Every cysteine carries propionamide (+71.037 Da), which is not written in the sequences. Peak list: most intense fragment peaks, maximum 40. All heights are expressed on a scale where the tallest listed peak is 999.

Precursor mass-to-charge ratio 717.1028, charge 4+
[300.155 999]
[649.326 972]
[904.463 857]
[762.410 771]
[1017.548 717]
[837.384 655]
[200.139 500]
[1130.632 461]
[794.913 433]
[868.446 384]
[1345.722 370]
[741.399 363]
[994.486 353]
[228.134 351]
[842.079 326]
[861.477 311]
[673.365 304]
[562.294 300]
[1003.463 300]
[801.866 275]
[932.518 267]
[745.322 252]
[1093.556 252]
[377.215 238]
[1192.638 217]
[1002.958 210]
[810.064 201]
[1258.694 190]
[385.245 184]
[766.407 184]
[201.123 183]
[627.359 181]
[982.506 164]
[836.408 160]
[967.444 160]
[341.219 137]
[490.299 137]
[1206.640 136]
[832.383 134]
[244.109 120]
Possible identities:
- NLNPHSTMDSILGALAPYAVLSSSNVR + a calcium ion in place of two protons (+37.947 Da) (site open)	40%
- something else	60%
Explained peaks:
| m/z | ion |
|---|---|
| 200.139 | a2 |
| 201.123 | int. SI |
| 228.134 | b2 |
| 562.294 | y5 |
| 649.326 | y6 |
| 745.322 | b14^2 |
| 762.410 | y7 |
| 801.866 | b15^2 |
| 837.384 | b16^2 |
| 842.079 | y24^3 |
| 861.477 | y8 |
| 932.518 | y9 |
| 967.444 | b18^2 |
| 1002.958 | b19^2 |
| 1003.463 | b19^2 M+1 |
| 1192.638 | y11 |

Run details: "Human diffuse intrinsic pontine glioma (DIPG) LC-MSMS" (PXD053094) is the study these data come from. Sample from Homo sapiens. Sample details: material: anti-Flag immunoprecipitate from whole-cell lysate; extract: Flag affinity pull-down, SDS-PAGE gel bands. Proteins were proteolysed with trypsin. MS instrument: Q Exactive HF | fragmentation: HCD.